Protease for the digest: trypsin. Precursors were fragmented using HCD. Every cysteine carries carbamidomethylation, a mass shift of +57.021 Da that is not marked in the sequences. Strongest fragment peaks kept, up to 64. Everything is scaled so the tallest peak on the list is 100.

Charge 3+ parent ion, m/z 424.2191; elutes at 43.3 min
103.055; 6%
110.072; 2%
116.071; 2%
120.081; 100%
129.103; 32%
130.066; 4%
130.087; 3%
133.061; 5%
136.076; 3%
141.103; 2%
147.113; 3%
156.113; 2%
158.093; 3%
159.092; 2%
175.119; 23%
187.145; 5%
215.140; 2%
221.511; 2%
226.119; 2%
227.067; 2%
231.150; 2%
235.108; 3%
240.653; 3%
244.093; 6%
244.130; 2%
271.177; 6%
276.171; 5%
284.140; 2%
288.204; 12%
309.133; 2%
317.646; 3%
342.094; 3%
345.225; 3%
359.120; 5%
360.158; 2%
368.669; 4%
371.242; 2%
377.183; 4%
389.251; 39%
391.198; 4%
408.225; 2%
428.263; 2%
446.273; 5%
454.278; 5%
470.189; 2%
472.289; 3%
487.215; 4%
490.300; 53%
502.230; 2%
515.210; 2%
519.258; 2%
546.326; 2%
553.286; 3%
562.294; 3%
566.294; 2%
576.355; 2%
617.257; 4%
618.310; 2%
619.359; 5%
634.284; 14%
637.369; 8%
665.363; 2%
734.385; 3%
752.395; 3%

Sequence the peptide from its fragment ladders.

Precursor m/z = 424.2191, charge = 3+, neutral mass = 1269.635 Da.

The y ladder begins at 19.018 (water plus a proton) and is read from the C-terminus:
y1 175.119: +156.101 = R
y2 288.204: +113.085 = L/I
y3 389.251: +101.047 = T
y4 490.300: +101.049 = T
y5 637.369: +147.069 = F
y6 752.395: +115.026 = D
From the last y ion to the whole peptide (MH+): 518.25 = residues not identified by this step

Start at 1.007 (a proton) and follow the b series from the N-terminus:
b2 276.171: +275.164 = a gap that may be F + K (this step gives no order)
b3 391.198: +115.027 = D
b4 519.258: +128.060 = Q
b5 634.284: +115.026 = D

Result: <275.164>DQDFTTLR, incomplete where a mass is shown. I and L are not distinguished.

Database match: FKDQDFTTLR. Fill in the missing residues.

275.164 Da is FK, whose residues add up to 275.163.
Its calculated mass is 1269.635 Da, and the precursor gives 1269.635.

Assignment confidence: 99%
Fragment ions: 120.081 is immonium F | 158.093 is y1-NH3 | 175.119 is y1 | 187.145 is internal-TL-CO | 215.140 is internal-TL | 244.093 is internal-DQ | 244.130 is internal-KD | 271.177 is y2-NH3 | 276.171 is b2 | 288.204 is y2 | 309.133 is b5-NH3²⁺ | 317.646 is b5²⁺ | 359.120 is internal-DQD | 371.242 is y3-H2O | 389.251 is y3 | 391.198 is b3 | 472.289 is y4-H2O | 487.215 is internal-KDQD | 490.300 is y4 | 502.230 is b4-NH3 | 519.258 is b4 | 553.286 is y9-H2O²⁺ | 562.294 is y9²⁺ | 617.257 is b5-NH3 | 619.359 is y5-H2O | 634.284 is b5 | 637.369 is y5 | 734.385 is y6-H2O | 752.395 is y6